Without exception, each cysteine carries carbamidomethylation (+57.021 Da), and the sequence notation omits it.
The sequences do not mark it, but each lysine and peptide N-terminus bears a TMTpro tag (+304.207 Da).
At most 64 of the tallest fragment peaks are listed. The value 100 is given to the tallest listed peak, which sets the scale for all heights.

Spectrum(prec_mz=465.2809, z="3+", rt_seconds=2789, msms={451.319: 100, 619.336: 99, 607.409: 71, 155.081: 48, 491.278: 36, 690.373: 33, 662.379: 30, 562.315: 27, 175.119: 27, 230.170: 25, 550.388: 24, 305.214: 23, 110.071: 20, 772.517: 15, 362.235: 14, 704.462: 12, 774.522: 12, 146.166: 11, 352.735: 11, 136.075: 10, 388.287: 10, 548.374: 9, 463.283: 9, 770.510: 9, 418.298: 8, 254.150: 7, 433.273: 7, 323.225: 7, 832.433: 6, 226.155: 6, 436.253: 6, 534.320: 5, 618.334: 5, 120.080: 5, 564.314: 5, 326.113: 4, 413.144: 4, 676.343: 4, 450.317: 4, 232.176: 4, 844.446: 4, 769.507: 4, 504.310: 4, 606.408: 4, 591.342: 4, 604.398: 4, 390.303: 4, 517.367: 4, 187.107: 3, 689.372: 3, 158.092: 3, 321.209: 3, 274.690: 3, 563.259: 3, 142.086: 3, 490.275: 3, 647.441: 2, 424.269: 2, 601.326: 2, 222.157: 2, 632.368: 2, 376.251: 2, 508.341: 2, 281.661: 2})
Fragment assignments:
- internal PG, 155.081
- internal PGV, 254.150
- cleaved tag, 305.214
- y4^2+, 352.735
- b1, 362.235
- y1, 451.319
- a2, 463.283
- b2, 491.278
- a3, 534.320
- y2, 550.388
- b3, 562.315
- a4, 591.342
- b4-H2O, 601.326
- y3, 607.409
- b4, 619.336
- a5, 662.379
- b5, 690.373
- y4, 704.462
- b7, 844.446
Likeliest peptide: GEAGAPGVK
Confidence: 99%
Elemental formula: C49[13C]14H106N12[15N]4O18; Calculated monoisotopic mass: 1392.8222 Da; Share of listed intensity explained: 66%; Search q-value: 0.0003; Organism: Mus musculus; Precursor neutral mass: 1392.821 Da; Order not fixed by the main ion series: none

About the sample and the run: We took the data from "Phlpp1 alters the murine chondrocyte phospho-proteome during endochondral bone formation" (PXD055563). The sample analysed here came from Mus musculus. The sample: material: chondrocytes; extract: total protein (unenriched); fraction: 02. The sample was digested using trypsin. Mass spectrometer used: Orbitrap Fusion Lumos.